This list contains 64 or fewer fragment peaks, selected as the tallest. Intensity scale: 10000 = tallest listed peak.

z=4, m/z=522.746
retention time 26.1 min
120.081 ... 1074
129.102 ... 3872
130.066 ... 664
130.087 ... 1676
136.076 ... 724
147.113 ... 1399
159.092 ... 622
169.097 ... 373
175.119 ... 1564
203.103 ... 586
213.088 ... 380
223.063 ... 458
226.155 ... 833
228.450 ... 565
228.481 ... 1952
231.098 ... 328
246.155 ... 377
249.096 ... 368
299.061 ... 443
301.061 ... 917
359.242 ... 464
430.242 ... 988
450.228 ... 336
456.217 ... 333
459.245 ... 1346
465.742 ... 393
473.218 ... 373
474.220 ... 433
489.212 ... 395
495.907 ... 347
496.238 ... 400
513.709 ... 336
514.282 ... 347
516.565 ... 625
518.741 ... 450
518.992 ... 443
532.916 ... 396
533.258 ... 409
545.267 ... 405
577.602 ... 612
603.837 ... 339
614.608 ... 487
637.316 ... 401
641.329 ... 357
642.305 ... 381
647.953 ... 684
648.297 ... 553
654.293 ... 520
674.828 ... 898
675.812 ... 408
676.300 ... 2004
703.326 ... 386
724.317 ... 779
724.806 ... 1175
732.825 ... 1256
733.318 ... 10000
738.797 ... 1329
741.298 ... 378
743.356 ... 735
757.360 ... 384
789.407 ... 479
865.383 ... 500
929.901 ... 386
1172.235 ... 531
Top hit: KTEDEHFEFHSRPCPTK
Confidence in the match: 90%
Alternative assignments: -
Formula: C91H134N26O29S | Explained intensity: 25% | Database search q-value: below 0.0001 | Protein: Targeting protein for Xklp2 (TPX2, Q9ULW0) | Organism: Homo sapiens | Observed mass: 2086.955 Da
Annotation:
y1-H2O	129.102
y1-NH3	130.087
y1	147.113
F immonium	120.081
y11 2+	674.828
y12 2+	743.356
b16 3+	647.953
y14 2+	865.383
b4	474.220
y5	545.267
y12 3+ M+1	496.238
y15 2+	929.901
y12 3+	495.907
y11 3+	450.228
b4-H2O	456.217

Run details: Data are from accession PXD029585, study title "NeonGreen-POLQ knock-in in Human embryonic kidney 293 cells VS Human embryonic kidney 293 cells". Source organism: Homo sapiens. Experimental condition: strain: HEK-293T; material: nuclear extract; extract: mNeonGreen-Trap immunoprecipitation. Protein digestion was performed with trypsin. Peptides were fragmented with HCD and the spectra were recorded on Orbitrap Exploris 480.